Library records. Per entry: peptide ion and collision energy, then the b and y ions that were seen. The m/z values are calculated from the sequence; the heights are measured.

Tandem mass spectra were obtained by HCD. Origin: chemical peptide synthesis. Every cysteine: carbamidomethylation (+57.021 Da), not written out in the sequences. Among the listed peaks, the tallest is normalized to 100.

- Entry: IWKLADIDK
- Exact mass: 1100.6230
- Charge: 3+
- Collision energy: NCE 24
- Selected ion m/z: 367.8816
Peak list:
147.113 = 13 (y1)
188.116 = 1 (y3 2+)
262.140 = 15 (y2)
281.148 = 1 (y5 2+)
306.697 = 1 (b5 2+)
364.211 = 2 (b6 2+)
375.224 = 17 (y3)
401.737 = 24 (y7 2+)
428.266 = 9 (b3)
478.266 = 1 (b8 2+)
490.251 = 15 (y4)
494.777 = 97 (y8 2+)
541.350 = 3 (b4)
561.288 = 27 (y5)
674.372 = 100 (y6)
727.414 = 4 (b6)
802.467 = 22 (y7)

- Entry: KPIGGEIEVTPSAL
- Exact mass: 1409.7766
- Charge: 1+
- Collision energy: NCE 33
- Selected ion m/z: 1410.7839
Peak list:
226.155 = 18 (b2)
339.239 = 40 (b3)
387.224 = 45 (y4)
396.261 = 17 (b4)
453.282 = 17 (b5)
488.271 = 20 (y5)
582.325 = 60 (b6)
695.409 = 70 (b7)
824.451 = 85 (b8)
923.520 = 87 (b9)
1024.567 = 100 (b10)

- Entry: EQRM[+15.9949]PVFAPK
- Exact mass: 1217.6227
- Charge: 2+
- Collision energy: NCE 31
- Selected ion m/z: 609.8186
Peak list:
147.113 = 11 (y1)
244.166 = 100 (y2)
258.108 = 1 (b2)
315.203 = 16 (y3)
379.187 = 4 (b6 2+)
414.210 = 3 (b3)
452.721 = 2 (b7 2+)
462.271 = 7 (y4)
488.239 = 3 (b8 2+)
545.297 = 11 (y9 2+)
561.245 = 2 (b4)
658.392 = 5 (y6)
757.366 = 8 (b6)
805.428 = 1 (y7)
904.435 = 12 (b7)
975.472 = 48 (b8)

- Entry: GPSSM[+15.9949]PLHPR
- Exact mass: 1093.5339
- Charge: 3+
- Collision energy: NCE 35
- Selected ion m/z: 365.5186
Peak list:
155.081 = 17 (b2)
175.119 = 14 (y1)
205.119 = 4 (y3 2+)
242.114 = 2 (b3)
261.661 = 1 (y4 2+)
272.172 = 45 (y2)
310.187 = 22 (y5 2+)
383.705 = 5 (y6 2+)
409.231 = 32 (y3)
427.221 = 2 (y7 2+)
470.737 = 2 (y8 2+)
476.181 = 1 (b5)
522.315 = 12 (y4)
619.367 = 100 (y5)
766.403 = 3 (y6)

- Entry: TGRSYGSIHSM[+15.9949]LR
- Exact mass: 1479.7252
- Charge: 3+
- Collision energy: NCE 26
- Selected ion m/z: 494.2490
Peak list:
158.092 = 3 (b3 2+)
175.119 = 10 (y1)
288.203 = 5 (y2)
330.168 = 100 (y5 2+)
386.710 = 9 (y6 2+)
411.709 = 5 (b8 2+)
430.226 = 3 (y7 2+)
435.238 = 7 (y3)
458.737 = 4 (y8 2+)
480.238 = 63 (b9 2+)
522.270 = 85 (y4)
523.754 = 14 (b10 2+)
583.785 = 5 (y10 2+)
597.272 = 8 (b11 2+)
622.294 = 4 (b6)
653.814 = 5 (b12 2+)
659.329 = 51 (y5)
709.326 = 50 (b7)
822.410 = 83 (b8)

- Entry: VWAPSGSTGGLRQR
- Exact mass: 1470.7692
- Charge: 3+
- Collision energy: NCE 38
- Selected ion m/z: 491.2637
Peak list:
175.119 = 56 (y1)
286.155 = 32 (b2)
303.178 = 4 (y2)
394.230 = 3 (y7 2+)
437.746 = 2 (y8 2+)
466.257 = 14 (y9 2+)
509.773 = 32 (y10 2+)
558.299 = 100 (y11 2+)
593.818 = 66 (y12 2+)
686.406 = 2 (y6)
686.858 = 8 (y13 2+)
787.453 = 3 (y7)
843.400 = 2 (b9)
1018.539 = 3 (y10)

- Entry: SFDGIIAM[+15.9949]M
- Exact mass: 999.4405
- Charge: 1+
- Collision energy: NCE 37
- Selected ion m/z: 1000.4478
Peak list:
235.108 = 83 (b2)
297.094 = 62 (y2)
350.135 = 50 (b3)
368.131 = 22 (y3)
407.156 = 100 (b4)
520.240 = 22 (b5)

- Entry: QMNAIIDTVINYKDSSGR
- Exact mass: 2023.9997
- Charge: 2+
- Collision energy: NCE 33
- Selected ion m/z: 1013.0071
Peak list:
175.119 = 14 (y1)
260.106 = 35 (b2)
374.149 = 46 (b3)
406.204 = 70 (y4)
445.186 = 65 (b4)
521.231 = 20 (y5)
558.270 = 26 (b5)
649.326 = 25 (y6)
671.354 = 6 (b6)
734.376 = 14 (y13 2+)
812.390 = 22 (y7)
826.436 = 26 (y15 2+)
883.458 = 14 (y16 2+)
926.433 = 64 (y8)
1039.517 = 82 (y9)
1138.585 = 38 (y10)
1239.633 = 70 (y11)
1354.660 = 96 (y12)
1467.744 = 100 (y13)
1580.828 = 32 (y14)
1651.865 = 6 (y15)

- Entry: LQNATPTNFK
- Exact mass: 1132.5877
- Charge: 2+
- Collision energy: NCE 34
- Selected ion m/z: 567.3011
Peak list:
147.113 = 20 (y1)
242.150 = 43 (b2)
294.181 = 11 (y2)
303.666 = 3 (y5 2+)
356.193 = 8 (b3)
408.224 = 15 (y3)
509.272 = 10 (y4)
606.325 = 100 (y5)
707.372 = 30 (y6)
778.409 = 13 (y7)
892.452 = 61 (y8)

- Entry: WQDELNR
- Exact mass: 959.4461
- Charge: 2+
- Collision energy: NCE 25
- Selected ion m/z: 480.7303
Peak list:
175.119 = 4 (y1)
289.162 = 7 (y2)
315.145 = 21 (b2)
387.691 = 3 (y6 2+)
402.246 = 10 (y3)
430.172 = 2 (b3)
531.289 = 15 (y4)
559.215 = 1 (b4)
646.315 = 100 (y5)
672.299 = 1 (b5)
774.374 = 32 (y6)

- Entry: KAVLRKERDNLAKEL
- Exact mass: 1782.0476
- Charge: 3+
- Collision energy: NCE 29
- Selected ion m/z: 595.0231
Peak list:
132.102 = 11 (y1)
261.145 = 5 (y2)
389.239 = 4 (y3)
460.277 = 3 (y4)
548.833 = 8 (b9 2+)
662.396 = 7 (b11 2+)
697.915 = 34 (b12 2+)
761.962 = 100 (b13 2+)
792.465 = 4 (y13 2+)
826.484 = 25 (b14 2+)
827.984 = 14 (y14 2+)

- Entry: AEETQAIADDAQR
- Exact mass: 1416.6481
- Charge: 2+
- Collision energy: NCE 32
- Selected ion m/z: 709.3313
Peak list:
175.119 = 10 (y1)
201.087 = 52 (b2)
303.178 = 4 (y2)
330.130 = 19 (b3)
374.215 = 26 (y3)
394.698 = 1 (y7 2+)
431.177 = 11 (b4)
489.242 = 27 (y4)
494.246 = 1 (y9 2+)
544.770 = 1 (y10 2+)
559.236 = 6 (b5)
604.269 = 26 (y5)
609.291 = 1 (y11 2+)
630.273 = 13 (b6)
675.306 = 100 (y6)
743.357 = 3 (b7)
788.390 = 68 (y7)
814.394 = 1 (b8)
859.427 = 78 (y8)
987.485 = 24 (y9)
1088.533 = 19 (y10)
1217.576 = 8 (y11)